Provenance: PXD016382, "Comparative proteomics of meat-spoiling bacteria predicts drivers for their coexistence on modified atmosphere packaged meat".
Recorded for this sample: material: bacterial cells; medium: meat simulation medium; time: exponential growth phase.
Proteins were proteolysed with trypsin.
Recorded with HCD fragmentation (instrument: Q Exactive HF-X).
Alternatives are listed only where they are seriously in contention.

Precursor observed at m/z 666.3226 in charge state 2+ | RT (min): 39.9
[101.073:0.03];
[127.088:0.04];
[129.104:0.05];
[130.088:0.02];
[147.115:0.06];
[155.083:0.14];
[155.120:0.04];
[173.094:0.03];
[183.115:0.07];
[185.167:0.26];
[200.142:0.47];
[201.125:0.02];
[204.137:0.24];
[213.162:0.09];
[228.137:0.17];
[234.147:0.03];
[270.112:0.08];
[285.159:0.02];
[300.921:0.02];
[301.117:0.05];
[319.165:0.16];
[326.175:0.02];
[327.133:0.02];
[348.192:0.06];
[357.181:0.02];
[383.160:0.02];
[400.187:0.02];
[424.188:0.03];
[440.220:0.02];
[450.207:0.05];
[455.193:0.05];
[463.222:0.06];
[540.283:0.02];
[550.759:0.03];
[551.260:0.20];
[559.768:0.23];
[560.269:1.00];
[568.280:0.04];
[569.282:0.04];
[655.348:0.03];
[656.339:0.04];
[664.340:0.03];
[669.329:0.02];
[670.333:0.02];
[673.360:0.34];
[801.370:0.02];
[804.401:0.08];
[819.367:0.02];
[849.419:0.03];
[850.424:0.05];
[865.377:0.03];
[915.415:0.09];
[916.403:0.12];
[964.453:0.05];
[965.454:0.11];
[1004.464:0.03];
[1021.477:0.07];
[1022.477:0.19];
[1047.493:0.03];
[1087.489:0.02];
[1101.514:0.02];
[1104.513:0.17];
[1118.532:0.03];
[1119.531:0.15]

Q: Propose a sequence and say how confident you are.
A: NLGDQMPLDNSK
How sure: confident
Other candidates: none close

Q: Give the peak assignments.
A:
200.142	a2
673.360	y6
228.137	b2
1104.513	y10
804.401	y7
348.192	y3
463.222	y4
147.115	y1
129.104	y1-H2O
301.117	internal GDQ
656.339	y6-NH3
234.147	y2
655.348	y6-H2O
1047.493	y9
101.073	Imm-Q
326.175	internal PLD
130.088	y1-NH3
400.187	b4
383.160	b4-NH3
285.159	b3
1087.489	y10-NH3
440.220	internal PLDN

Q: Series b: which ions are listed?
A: b2, b3 and b4.

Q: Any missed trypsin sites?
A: None were missed.

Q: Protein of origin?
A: Aldo/keto reductase (KII88_07465, A0AB35G0I0, Leuconostoc gelidum), residues 35 to 46.

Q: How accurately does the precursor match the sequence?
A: m/z calculated: 666.3166. Resulting error: +9.0 ppm.